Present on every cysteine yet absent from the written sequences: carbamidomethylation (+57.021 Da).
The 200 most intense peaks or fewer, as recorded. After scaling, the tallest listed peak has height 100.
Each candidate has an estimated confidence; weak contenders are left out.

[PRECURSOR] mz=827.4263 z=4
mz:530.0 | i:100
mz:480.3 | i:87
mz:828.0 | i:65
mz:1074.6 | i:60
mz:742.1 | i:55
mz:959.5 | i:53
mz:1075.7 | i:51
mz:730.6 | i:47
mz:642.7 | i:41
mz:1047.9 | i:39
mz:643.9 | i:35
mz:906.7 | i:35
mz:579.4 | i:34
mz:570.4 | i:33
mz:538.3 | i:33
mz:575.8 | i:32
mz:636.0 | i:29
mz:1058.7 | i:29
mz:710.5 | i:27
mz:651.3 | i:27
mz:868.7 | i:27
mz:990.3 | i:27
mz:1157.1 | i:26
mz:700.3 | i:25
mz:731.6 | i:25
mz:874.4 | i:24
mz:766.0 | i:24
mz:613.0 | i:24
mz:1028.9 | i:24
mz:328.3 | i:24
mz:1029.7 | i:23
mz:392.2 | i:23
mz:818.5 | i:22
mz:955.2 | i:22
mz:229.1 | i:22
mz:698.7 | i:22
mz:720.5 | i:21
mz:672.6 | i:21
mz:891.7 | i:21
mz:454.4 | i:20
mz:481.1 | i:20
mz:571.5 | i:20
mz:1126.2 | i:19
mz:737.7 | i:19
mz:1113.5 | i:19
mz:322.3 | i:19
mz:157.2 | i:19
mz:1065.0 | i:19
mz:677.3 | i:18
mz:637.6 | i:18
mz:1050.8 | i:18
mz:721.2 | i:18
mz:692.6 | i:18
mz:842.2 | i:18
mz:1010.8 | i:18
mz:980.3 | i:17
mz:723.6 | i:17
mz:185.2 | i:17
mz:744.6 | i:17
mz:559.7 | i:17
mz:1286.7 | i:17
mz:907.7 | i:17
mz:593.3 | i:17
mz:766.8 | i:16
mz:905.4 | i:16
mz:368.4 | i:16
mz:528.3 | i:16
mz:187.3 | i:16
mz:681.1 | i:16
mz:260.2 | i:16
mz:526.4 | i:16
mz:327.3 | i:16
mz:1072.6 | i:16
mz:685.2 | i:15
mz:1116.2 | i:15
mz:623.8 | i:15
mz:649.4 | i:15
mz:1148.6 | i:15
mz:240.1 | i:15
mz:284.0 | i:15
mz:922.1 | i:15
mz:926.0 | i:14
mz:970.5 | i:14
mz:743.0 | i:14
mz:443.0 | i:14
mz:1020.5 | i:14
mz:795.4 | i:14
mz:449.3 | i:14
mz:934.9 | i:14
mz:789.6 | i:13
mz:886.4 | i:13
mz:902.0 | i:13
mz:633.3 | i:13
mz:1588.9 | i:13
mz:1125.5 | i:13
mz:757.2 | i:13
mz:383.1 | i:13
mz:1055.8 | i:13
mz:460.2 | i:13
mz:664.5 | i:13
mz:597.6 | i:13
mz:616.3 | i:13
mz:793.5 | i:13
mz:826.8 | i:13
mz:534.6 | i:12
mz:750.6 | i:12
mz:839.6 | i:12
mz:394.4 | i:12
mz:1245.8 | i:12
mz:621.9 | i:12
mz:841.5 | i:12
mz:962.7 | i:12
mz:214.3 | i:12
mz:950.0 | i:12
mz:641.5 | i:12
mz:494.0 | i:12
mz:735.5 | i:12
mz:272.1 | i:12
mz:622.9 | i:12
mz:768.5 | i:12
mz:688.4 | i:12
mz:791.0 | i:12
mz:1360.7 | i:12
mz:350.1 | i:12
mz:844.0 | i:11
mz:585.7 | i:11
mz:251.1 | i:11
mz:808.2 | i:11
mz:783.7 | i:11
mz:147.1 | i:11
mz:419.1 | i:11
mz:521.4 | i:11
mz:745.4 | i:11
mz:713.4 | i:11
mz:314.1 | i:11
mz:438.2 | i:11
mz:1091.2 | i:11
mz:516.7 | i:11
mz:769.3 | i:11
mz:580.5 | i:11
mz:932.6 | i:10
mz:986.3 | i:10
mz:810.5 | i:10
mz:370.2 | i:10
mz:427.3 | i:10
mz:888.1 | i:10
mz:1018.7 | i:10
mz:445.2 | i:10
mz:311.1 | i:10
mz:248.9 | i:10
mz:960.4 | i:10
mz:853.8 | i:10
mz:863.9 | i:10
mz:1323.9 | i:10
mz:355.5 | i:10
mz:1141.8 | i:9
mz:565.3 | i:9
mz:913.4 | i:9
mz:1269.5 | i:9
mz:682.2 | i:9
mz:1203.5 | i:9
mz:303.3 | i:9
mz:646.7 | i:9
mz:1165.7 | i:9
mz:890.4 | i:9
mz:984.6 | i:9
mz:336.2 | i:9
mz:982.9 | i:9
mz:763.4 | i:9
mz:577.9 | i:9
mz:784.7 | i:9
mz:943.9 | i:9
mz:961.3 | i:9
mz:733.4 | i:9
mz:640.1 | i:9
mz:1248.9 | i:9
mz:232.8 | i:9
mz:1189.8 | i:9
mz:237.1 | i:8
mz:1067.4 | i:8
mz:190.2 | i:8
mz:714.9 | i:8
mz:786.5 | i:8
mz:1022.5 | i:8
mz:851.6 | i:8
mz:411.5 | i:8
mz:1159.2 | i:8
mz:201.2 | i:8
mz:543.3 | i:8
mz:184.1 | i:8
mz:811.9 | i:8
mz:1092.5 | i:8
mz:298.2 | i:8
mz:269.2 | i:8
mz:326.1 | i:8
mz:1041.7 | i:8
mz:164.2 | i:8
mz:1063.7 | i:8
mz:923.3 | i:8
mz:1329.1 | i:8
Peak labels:
147.1,y1+ +K
260.2,y2+ +I
906.7,y8+
1074.6,y10+ +PA
538.3,y10++
1245.8,y12+ +GN
1360.7,y13+ +D
730.6,y14++ +V
868.7,y16++ +YI
926.0,y17++ +D
959.5,b8+
480.3,b8++
530.0,b9++ +V
1286.7,b11+ +VE
1041.7,b9-NH3+
1165.7,b21++ or y22-H2O++
907.7,y8+ iso1
960.4,b8+ iso1
Rank 1: [+43.0058]-HIHLQDGDVVELGDYIVDGNPAPHDILAIK
Posterior probability: 50%
Other contenders: nothing close

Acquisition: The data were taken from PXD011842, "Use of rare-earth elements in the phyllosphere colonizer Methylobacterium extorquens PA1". Organism: Methylorubrum extorquens PA1. Protease: trypsin. Measured on Orbitrap Fusion (HCD). The fragment scans are low resolution (about ±0.5 m/z).